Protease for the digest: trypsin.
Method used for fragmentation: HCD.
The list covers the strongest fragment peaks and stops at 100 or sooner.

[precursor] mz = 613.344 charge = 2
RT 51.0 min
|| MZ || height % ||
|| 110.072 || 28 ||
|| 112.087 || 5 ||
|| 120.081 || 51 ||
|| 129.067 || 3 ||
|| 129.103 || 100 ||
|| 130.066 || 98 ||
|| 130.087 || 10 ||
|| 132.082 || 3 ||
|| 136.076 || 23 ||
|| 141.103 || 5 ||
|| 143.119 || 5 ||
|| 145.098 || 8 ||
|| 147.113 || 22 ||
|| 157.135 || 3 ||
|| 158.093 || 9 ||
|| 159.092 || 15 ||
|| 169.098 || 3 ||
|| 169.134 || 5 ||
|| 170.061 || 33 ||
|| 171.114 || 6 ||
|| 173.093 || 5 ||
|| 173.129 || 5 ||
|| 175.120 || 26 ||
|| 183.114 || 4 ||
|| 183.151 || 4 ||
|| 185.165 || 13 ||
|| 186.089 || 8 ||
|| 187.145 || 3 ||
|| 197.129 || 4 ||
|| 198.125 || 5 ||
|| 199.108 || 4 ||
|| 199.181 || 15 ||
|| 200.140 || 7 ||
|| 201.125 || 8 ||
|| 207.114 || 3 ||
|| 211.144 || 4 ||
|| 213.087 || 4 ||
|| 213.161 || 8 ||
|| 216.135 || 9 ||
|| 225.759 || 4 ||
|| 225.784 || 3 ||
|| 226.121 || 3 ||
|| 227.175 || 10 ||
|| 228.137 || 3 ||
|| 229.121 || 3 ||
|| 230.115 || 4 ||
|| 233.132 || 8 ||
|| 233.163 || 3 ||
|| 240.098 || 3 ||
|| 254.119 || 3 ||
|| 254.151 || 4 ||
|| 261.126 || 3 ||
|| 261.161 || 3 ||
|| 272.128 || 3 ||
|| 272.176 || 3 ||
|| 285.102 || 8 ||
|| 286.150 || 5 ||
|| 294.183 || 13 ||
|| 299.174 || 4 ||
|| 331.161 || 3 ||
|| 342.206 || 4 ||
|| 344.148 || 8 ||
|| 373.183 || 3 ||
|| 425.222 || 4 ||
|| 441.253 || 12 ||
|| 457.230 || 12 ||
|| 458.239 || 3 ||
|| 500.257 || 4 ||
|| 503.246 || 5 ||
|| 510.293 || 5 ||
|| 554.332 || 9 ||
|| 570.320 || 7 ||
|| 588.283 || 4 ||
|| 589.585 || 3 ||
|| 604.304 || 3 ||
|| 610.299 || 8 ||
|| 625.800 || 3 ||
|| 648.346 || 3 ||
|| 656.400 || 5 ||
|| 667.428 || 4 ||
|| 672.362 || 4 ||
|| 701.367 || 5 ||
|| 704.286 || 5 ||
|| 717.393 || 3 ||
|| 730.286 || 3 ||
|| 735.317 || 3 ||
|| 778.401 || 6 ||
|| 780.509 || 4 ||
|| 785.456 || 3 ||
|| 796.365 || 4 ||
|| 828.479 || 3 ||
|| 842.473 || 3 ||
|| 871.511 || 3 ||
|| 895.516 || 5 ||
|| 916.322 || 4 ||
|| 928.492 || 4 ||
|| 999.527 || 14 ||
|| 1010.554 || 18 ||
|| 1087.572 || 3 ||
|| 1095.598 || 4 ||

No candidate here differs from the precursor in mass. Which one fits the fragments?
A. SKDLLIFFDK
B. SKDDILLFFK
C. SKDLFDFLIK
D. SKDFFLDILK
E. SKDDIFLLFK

Select B (SKDDILLFFK).

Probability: 0.99
Labelled peaks:
120.081,immonium F
129.103,y1-H2O
130.087,y1-NH3
147.113,y1
198.125,b2-H2O
199.108,b2-NH3
216.135,b2
294.183,y2
331.161,b3
342.206,DIL internal
344.148,DDI internal
441.253,y3
457.230,DDIL internal
458.239,b8-NH3^2+
554.332,y4
667.428,y5
672.362,b6
780.509,y6
785.456,b7
895.516,y7
1010.554,y8
Another precursor seems to contribute: LLANILYSYR/2 at m/z 613.35, with y1 175.120, b2 227.175, y4 588.283, y5 701.367, y7 928.492, y8 999.527